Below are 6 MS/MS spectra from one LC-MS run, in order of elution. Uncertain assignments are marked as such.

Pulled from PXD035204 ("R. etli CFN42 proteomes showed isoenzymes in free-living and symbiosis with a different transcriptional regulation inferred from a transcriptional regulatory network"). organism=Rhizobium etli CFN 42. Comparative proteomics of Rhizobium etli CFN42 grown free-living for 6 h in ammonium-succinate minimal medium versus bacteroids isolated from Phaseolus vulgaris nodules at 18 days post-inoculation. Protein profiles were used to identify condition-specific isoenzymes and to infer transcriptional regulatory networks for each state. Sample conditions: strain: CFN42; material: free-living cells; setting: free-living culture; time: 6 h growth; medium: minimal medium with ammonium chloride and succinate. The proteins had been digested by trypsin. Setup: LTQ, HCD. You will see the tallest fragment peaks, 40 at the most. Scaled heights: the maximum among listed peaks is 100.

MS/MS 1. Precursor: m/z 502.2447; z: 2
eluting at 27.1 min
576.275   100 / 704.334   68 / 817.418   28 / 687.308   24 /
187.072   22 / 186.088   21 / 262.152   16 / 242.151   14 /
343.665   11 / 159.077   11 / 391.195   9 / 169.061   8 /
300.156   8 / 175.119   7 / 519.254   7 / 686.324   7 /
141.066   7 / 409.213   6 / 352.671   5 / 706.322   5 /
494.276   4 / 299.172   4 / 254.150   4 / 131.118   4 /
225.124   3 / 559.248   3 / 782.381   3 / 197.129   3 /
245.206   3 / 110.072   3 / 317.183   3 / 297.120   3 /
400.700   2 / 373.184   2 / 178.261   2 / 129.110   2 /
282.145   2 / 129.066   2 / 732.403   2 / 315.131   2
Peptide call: GQ[Deamidated]IQGQESR
Confidence: 0.98
Annotation: 175.119 = y1 +R, 262.152 = y2 +S, 391.195 = y3 +E, 519.254 = y4 +Q, 576.275 = y5 +G, 704.334 = y6 +Q, 352.671 = y6²⁺, 817.418 = y7 +I, 409.213 = y7²⁺, 187.072 = b2 +GQ[Deamidated], 300.156 = b3 +I, 373.184 = y3-H2O, 559.248 = y5-NH3, 686.324 = y6-H2O, 687.308 = y6-NH3, 343.665 = y6-H2O²⁺, 400.700 = y7-NH3²⁺, 169.061 = b2-H2O, 282.145 = b3-H2O, 159.077 = a2, 186.088 = int QG, 242.151 = int IQ, 297.120 = int GQE-H2O, 299.172 = int IQG, 315.131 = int GQE

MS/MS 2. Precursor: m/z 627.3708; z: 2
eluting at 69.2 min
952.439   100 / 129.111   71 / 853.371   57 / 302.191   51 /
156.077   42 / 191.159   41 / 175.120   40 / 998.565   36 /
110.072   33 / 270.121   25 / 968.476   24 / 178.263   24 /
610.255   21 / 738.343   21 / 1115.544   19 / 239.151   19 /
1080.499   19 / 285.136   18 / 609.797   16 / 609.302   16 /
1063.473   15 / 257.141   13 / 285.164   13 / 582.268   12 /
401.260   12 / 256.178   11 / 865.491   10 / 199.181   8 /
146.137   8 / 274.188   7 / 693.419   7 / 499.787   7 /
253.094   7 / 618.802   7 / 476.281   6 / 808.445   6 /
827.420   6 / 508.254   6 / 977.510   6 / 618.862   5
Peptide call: VRPNIGVEITR
Confidence: 0.65
Annotation: 175.120 = y1 +R, 998.565 = y9, 499.787 = y9²⁺, 256.178 = b2 +VR, 865.491 = b8, 239.151 = b2-NH3, 618.862 = p-NH3²⁺

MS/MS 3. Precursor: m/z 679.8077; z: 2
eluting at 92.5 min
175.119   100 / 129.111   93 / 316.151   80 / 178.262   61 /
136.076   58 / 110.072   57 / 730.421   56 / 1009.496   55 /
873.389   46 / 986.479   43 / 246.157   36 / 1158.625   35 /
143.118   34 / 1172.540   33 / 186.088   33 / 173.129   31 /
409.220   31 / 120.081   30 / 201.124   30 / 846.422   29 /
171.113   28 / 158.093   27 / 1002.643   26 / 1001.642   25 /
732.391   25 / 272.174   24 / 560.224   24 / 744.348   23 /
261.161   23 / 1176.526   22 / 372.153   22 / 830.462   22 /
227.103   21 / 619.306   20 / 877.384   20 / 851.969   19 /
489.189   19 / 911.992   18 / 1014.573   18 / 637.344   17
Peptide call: MAM[Oxidation]YNLDESIR
Confidence: 0.75
Next best: M[Oxidation]AMYNLDESIR 0.20
The site of the modification is ambiguous.
Annotation under the best match: 175.119 = y1 +R, 619.306 = y5, 732.391 = y6 +L, 1009.496 = y8 +YN, 158.093 = y1-NH3, 136.076 = Y immonium

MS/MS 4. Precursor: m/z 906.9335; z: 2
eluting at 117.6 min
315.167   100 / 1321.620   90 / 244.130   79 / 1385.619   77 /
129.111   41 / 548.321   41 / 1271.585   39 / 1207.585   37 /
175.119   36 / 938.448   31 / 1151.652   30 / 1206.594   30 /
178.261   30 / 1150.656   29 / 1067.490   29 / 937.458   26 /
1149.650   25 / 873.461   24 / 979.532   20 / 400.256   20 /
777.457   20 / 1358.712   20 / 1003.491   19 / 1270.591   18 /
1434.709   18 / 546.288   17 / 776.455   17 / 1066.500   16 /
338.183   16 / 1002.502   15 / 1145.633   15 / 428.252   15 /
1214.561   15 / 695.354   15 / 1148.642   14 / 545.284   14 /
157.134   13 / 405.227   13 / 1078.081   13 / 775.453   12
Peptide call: SGVAINGFEGGQ[Deamidated]M[Oxidation]PIYR
Confidence: 0.70
Next best: SGVAIN[Deamidated]GFEGGQM[Oxidation]PIYR 0.20
The site of the modification is ambiguous.
Annotation under the best match: 175.119 = y1 +R, 338.183 = y2 +Y, 548.321 = y4 +PI, 695.354 = y5 +M[Oxidation], 938.448 = y8 +GGQ[Deamidated], 1067.490 = y9 +E, 1214.561 = y10 +F, 1271.585 = y11 +G, 1385.619 = y12 +N, 244.130 = b3 +SGV, 315.167 = b4 +A, 428.252 = b5 +I, 1003.491 = y9-CH4SO, 1207.585 = y11-CH4SO, 1321.620 = y12-CH4SO, 1434.709 = y13-CH4SO, 400.256 = a5

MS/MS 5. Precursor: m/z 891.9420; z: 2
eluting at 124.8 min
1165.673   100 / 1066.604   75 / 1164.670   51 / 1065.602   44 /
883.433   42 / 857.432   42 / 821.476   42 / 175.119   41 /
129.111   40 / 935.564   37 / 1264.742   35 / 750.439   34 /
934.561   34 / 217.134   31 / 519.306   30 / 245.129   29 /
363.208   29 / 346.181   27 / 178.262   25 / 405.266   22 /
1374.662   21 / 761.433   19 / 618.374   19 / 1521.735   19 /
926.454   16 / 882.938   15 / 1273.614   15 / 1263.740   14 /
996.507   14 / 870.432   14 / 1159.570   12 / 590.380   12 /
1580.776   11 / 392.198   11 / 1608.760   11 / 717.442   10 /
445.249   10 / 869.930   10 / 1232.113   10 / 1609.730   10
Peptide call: PFFTNYRPQFYFR
Confidence: 0.90
Annotation: 175.119 = y1 +R, 857.432 = y6, 245.129 = b2 +PF, 392.198 = b3 +F, 926.454 = b7, 1608.760 = b12, 996.507 = y7-NH3, 1159.570 = y8-NH3, 1273.614 = y9-NH3, 1374.662 = y10-NH3, 1521.735 = y11-NH3, 217.134 = a2, 1580.776 = a12, 882.938 = p-H2O²⁺, 883.433 = p-NH3²⁺

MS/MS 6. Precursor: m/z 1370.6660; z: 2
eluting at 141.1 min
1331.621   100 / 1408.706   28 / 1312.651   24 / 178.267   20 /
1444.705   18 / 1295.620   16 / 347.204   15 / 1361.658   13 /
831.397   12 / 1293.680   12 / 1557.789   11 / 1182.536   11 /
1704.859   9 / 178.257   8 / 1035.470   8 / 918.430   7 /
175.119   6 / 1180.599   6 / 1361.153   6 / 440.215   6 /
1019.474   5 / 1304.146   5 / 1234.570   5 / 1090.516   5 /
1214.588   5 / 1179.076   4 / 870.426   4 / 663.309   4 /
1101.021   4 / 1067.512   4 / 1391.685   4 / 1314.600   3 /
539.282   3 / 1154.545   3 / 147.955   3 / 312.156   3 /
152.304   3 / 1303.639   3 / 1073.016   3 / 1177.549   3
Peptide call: DPVAGVGGMNHFLLPGSATSPASGGDATR with an M+1 precursor
Confidence: 0.99
Annotation: 175.119 = y1 +R, 347.204 = y3 +AT, 663.309 = y7, 831.397 = y9 +PA, 918.430 = y10 +S, 1019.474 = y11 +T, 1090.516 = y12 +A, 1177.549 = y13 +S, 1234.570 = y14 +G, 1331.621 = y15 +P, 1444.705 = y16 +L, 1557.789 = y17 +L, 1704.859 = y18 +F, 1101.021 = y23²⁺, 1179.076 = y25²⁺ +GV, 1214.588 = y26²⁺ +A, 1312.651 = y28²⁺ +PV, 312.156 = b3 +DPV, 440.215 = b5 +AG, 539.282 = b6 +V, 1035.470 = b11, 1182.536 = b12 +F, 1295.620 = b13 +L, 1408.706 = b14 +L, 1314.600 = y15-NH3, 1303.639 = y28-H2O²⁺, 1304.146 = y28-NH3²⁺, 1391.685 = b14-NH3, 1154.545 = a12, 1361.153 = p-H2O²⁺, 1361.658 = p-NH3²⁺